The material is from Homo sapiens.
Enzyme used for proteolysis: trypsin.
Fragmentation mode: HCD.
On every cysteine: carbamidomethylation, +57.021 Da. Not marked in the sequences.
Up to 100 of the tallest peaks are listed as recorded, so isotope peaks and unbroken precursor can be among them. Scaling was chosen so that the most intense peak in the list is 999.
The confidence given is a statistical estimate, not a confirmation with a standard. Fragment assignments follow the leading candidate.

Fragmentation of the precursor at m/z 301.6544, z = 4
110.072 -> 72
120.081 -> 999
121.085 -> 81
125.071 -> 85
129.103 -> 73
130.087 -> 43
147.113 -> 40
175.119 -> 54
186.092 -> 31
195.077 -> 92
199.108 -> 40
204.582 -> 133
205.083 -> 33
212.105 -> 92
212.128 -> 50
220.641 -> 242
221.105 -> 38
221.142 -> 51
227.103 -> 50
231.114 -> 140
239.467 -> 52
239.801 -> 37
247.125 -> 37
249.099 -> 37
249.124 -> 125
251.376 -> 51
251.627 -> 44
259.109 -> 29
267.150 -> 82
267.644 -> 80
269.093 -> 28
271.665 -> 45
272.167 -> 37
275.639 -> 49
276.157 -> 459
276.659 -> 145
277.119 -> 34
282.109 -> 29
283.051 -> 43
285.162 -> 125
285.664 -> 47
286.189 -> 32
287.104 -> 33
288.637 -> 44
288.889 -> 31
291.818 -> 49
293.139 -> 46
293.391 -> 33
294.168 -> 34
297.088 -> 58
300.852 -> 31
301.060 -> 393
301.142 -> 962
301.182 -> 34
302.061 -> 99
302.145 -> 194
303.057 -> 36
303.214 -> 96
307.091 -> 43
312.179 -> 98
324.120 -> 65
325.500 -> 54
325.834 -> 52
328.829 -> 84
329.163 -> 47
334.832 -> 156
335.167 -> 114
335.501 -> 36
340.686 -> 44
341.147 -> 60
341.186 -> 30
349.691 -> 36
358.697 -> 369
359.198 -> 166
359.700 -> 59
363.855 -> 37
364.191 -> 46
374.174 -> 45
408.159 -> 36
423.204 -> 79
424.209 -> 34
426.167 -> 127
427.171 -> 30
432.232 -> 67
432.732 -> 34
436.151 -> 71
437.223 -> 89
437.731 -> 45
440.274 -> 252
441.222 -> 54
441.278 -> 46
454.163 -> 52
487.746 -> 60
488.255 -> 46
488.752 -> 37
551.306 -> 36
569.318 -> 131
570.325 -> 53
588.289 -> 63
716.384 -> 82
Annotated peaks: imm. H 110.072, imm. F 120.081, imm. F isotope 121.085, y1-18 129.103, y1-17 130.087, y1 147.113, b2-17 195.077, int(PE-28) 199.108, b2 212.105, y3-17^2+ 212.128, y3^2+ 220.641, y3^2+ isotope 221.142, int(PE) 227.103, y5^3+ 239.467, y5^3+ isotope 239.801, int(EF-28) 249.124, int(EF-18) 259.109, y4-18^2+ 276.157, y4-18^2+ isotope 276.659, int(EF) 277.119, y4^2+ 285.162, y4^2+ isotope 285.664, y2-17 286.189, int(HR) 294.168, b3-17 324.120, b3 341.147, y5-18^2+ 349.691, y5^2+ 358.697, y5^2+ isotope 359.198, y5^2+ 2nd isotope 359.700, y8^3+ 363.855, y8^3+ isotope 364.191, int(PEF) 374.174, y6^2+ 432.232, y6^2+ isotope 432.732, y3 440.274, y3 isotope 441.278, y7-18^2+ 487.746, y4-18 551.306, y4 569.318, y4 isotope 570.325, y5 716.384
Proposed peptide: NPEFFEHRK
Certainty: firm
PTMs: none
Calculated monoisotopic mass: 1202.5833 Da
Mass error: +4.3 ppm
Bond coverage: 7 of 8
Protein match: Bifunctional 3'-phosphoadenosine 5'-phosphosulfate synthase 1 (PAPSS1, O43252)
Position in protein: 340-348
Protein's organism: Homo sapiens
Observed mass: 1202.588 Da
Order not fixed by the main ion series: H7-R8